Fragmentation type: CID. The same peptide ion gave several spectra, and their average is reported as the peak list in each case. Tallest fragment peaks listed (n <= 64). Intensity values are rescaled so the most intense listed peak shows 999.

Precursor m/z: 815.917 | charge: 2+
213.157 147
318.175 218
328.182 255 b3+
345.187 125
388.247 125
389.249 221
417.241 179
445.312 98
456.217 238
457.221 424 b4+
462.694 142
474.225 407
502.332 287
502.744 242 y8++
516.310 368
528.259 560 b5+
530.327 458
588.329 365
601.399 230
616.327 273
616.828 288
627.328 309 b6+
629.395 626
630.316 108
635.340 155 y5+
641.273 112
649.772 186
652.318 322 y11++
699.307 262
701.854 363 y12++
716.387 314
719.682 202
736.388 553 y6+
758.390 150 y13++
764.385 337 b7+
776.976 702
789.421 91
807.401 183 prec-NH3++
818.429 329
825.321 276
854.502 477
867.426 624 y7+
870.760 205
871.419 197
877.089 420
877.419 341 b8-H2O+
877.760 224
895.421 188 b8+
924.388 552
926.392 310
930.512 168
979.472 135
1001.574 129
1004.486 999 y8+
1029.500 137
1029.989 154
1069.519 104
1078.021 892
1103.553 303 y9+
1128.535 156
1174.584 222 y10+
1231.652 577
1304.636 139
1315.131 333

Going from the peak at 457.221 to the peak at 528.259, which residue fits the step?
With a residue mass of 71.037, alanine (A) matches the gap of 71.038.

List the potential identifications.
DIVEAVHMTFEALR
Probability correct: 0.99
Other possibilities: none in contention